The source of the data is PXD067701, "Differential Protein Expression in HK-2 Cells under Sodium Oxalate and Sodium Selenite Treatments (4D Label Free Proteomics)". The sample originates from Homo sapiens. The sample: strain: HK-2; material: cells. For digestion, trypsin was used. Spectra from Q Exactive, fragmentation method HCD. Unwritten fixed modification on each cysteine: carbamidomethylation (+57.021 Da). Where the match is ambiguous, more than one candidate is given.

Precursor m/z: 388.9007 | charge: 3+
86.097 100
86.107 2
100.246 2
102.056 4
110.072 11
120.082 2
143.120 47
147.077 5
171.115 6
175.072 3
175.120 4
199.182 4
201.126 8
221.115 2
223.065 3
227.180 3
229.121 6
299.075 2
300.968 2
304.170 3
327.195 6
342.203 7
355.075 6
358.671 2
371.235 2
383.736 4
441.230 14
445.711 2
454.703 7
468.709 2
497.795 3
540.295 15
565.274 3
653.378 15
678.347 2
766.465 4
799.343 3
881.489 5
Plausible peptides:
* GILDILVHER (confidence 99%)
Elemental formula: C52H89N15O15
Monoisotopic mass: 1163.6663 Da
Explained intensity: 84%
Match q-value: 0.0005
From protein: Protein ELYS (AHCTF1, Q8WYP5)
Taxon: Homo sapiens
Precursor neutral mass: 1163.680 Da
Peak identities: 86.097 imm(L/I), 102.056 imm(E), 110.072 imm(H), 143.120 a2, 171.115 b2, 175.120 y1, 199.182 internal IL-CO, 201.126 internal LD-CO, 221.115 y3^2, 227.180 internal IL, 229.121 internal LD, 327.195 y5^2, 342.203 internal ILD, 383.736 y6^2, 441.230 y3, 497.795 y8^2, 540.295 y4, 653.378 y5, 766.465 y6, 881.489 y7